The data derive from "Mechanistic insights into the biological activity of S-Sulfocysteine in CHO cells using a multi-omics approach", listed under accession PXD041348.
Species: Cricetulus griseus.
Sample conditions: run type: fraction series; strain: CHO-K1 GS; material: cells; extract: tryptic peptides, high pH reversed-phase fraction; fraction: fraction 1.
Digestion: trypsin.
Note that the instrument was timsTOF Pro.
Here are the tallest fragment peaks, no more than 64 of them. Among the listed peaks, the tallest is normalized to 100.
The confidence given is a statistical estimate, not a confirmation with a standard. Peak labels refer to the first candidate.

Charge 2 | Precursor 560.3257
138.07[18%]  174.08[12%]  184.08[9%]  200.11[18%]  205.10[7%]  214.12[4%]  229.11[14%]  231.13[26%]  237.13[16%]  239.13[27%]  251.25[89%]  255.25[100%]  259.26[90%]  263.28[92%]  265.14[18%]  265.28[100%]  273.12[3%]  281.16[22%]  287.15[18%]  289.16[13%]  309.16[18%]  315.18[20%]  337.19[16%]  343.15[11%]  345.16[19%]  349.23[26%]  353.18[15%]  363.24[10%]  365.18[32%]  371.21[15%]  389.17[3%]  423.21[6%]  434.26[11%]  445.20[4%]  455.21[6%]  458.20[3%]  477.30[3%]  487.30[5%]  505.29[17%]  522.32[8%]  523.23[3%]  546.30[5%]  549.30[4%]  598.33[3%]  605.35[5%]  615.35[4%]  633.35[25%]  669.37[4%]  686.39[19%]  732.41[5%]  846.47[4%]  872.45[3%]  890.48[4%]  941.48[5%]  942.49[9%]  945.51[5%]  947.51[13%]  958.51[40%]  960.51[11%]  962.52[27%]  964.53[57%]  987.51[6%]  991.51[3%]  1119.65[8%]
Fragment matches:
m/z 371.21: y3-NH3+
m/z 434.26: b1+
m/z 477.30: a2+
m/z 487.30: y4+
m/z 505.29: b2+
m/z 598.33: y5-NH3+
m/z 605.35: a3+
m/z 615.35: y5+
m/z 633.35: b3+
m/z 669.37: y6-NH3+
m/z 686.39: y6+
m/z 732.41: b4+
m/z 846.47: b5+
m/z 945.51: b6+
m/z 1119.65: parent+
Proposed peptide: (tmtpro)-EAQVNVR (confidence 90%)
Formula: C41[13C]7H83N13[15N]2O15
Calculated mass: 1118.6369 Da
Cleavages seen: 6 of 6
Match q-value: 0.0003
Protein: Thyroid hormone receptor-associated protein 3 (Thrap3, A0A8C2LF43)
Residues: 564-570
Taxon: Cricetulus griseus
Residues the ladder does not order: none